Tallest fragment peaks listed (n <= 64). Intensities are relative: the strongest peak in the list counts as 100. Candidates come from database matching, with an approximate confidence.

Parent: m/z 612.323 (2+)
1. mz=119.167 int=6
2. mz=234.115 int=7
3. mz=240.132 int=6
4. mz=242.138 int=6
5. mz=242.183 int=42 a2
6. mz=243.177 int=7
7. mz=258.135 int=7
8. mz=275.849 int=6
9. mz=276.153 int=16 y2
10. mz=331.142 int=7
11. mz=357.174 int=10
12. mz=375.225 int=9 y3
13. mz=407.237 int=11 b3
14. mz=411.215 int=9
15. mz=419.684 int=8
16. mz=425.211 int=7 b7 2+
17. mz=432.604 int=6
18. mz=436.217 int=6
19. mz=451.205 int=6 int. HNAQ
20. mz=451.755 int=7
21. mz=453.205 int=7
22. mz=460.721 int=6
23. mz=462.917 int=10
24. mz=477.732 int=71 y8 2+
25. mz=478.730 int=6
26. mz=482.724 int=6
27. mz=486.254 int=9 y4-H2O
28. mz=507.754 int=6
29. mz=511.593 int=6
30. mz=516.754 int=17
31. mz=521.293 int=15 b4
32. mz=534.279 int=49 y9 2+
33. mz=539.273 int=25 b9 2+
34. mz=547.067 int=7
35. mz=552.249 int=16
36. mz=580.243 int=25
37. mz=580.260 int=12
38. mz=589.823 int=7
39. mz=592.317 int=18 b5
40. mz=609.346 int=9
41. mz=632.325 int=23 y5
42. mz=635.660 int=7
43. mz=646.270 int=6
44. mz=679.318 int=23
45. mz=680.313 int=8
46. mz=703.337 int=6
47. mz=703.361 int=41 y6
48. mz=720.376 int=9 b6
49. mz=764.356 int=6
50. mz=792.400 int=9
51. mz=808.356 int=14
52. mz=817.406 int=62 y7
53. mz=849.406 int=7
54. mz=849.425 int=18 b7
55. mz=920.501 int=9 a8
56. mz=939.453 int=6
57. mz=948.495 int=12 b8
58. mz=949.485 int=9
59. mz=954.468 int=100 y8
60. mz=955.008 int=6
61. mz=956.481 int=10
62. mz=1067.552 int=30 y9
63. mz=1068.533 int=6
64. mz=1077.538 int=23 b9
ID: (cam)-VLHNAQEVEK 0.85; or something else 0.15
Modified residues: carbamidomethylation on the N-terminus
Elemental formula: C52H86N16O18
Calculated monoisotopic mass: 1222.6306 Da
Matched intensity: 63%
Bonds covered: 9 of 9
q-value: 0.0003

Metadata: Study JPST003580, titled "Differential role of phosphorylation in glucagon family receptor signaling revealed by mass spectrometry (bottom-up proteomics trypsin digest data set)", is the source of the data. The sample was taken from Homo sapiens. The study asks which C-terminal tail residues of glucagon-family class B1 GPCRs (GCGR, GIPR, GLP-1R) become phosphorylated after agonist stimulation. In this bottom-up dataset, HEK293-derived cells transiently expressing FLAG-tagged GCGR or GIPR were stimulated for 10 min with 1 µM native peptide agonist or DMSO vehicle. In a further GCGR experiment, cells were treated with a biotinylated agonist or antagonist and the receptor was enriched on streptavidin. Receptors were immunoprecipitated or enriched and digested with trypsin for phosphopeptide quantification. Experimental condition: strain: FreeStyle 293-F; material: cells; treatment: biotinylated GCGR agonist; dose: 1 µM; time: 10 min. Enzyme used for proteolysis: trypsin.